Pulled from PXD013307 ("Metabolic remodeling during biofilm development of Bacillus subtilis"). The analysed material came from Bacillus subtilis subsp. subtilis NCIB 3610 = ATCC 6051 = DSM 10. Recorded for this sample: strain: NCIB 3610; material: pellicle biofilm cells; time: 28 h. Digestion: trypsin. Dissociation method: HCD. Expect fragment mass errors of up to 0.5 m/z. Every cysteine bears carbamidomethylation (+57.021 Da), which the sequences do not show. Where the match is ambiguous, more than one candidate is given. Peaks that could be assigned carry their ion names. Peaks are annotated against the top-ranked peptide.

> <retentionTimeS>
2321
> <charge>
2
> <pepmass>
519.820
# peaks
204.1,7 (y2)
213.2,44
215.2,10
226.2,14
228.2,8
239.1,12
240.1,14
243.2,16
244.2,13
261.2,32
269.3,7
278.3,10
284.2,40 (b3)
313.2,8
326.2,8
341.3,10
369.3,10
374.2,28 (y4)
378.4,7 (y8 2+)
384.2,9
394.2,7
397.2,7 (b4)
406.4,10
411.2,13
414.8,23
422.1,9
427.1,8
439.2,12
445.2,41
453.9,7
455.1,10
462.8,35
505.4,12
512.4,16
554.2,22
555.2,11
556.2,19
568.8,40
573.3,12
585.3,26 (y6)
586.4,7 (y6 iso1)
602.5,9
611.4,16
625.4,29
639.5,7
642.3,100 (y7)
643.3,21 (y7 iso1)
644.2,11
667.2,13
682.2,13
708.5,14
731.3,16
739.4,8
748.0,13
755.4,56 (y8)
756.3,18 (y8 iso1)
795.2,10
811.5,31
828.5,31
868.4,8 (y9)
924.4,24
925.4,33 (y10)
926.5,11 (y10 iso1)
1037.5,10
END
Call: IGIIGPNGIGK
Match confidence: probable
Modifications: none | Molecular formula: C47H83N13O13 | Theoretical neutral mass: 1037.6233 Da | Matched intensity: 32% | Backbone bonds with an ion: 7 of 10 | Stretches of unproven order: P6-N7, G8-I9, G10-K11